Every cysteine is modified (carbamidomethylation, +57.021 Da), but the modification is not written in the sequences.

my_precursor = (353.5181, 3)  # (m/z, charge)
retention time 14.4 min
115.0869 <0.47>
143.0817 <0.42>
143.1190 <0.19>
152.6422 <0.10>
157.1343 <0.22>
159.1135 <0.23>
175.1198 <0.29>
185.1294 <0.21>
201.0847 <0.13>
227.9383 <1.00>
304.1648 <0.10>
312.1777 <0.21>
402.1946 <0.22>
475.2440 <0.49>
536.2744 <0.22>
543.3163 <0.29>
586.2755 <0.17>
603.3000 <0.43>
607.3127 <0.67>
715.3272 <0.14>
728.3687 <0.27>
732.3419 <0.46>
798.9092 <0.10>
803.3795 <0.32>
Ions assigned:
  175.1198 y1
  312.1777 y2
  475.2440 y3
  603.3000 y4
  732.3419 y5
  803.3795 y6
  402.1946 y6++
  185.1294 b2
  586.2755 y4-NH3
  715.3272 y5-NH3
  157.1343 a2
  115.0869 int AA-CO
  143.0817 int AA
What it could be:
1) LAAAEQYHR	0.99
Modified residues: none | Elemental formula: C46H71N15O14 | Precursor mass error: +1.9 ppm | Matched intensity: 55% | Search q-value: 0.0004 | Organism: Heterocephalus glaber | Residues the ladder does not order: L1-A2

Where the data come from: Organisms in this study: Mus musculus and Heterocephalus glaber. Sample conditions: extract: in-gel tryptic digest. Digestion of the proteins employed trypsin. Data were collected with HCD fragmentation on Orbitrap Exploris 480.